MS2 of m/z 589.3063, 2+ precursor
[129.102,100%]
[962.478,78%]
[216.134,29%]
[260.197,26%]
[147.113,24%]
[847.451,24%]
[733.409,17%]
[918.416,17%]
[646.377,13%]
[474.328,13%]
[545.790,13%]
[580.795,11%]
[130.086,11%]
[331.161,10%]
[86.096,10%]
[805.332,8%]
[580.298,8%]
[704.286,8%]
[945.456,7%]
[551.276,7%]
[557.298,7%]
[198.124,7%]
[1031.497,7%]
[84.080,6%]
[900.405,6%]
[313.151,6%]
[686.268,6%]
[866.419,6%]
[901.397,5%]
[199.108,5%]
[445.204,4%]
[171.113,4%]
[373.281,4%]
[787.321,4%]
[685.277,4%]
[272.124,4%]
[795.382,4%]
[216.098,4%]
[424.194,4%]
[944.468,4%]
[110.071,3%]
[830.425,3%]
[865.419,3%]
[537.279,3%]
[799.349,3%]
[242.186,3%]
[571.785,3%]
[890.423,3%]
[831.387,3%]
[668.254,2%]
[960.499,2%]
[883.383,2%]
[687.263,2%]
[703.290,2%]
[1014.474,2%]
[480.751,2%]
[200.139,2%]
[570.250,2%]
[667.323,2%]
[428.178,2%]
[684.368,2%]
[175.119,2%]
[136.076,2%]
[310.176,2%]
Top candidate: SKDNSGDTILK (99%)
Elemental formula: C48H84N14O20
Theoretical neutral mass: 1176.5986 Da
Share of listed intensity explained: 86%
Bonds covered: 9 of 10
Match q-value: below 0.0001
Observed mass: 1176.598 Da
Labelled peaks:
147.113 y1
260.197 y2
373.281 y3
474.328 y4
646.377 y6
733.409 y7
847.451 y8
962.478 y9
545.790 y10++
216.134 b2
331.161 b3
445.204 b4
704.286 b7
805.332 b8
918.416 b9
1031.497 b10
129.102 y1-H2O
130.086 y1-NH3
242.186 y2-H2O
830.425 y8-NH3
944.468 y9-H2O
945.456 y9-NH3
537.279 y10-NH3++
198.124 b2-H2O
199.108 b2-NH3
313.151 b3-H2O
428.178 b4-NH3
686.268 b7-H2O
687.263 b7-NH3
787.321 b8-H2O
900.405 b9-H2O
901.397 b9-NH3
1014.474 b10-NH3
890.423 a9
580.298 p-H2O++
580.795 p-NH3++
84.080 imm K-NH3
86.096 imm L/I

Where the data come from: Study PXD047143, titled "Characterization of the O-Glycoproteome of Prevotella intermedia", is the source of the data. Species of origin: Prevotella intermedia ATCC 25611 = DSM 20706. The peptides come from proteins digested with trypsin. Spectra were acquired on Orbitrap Fusion Lumos.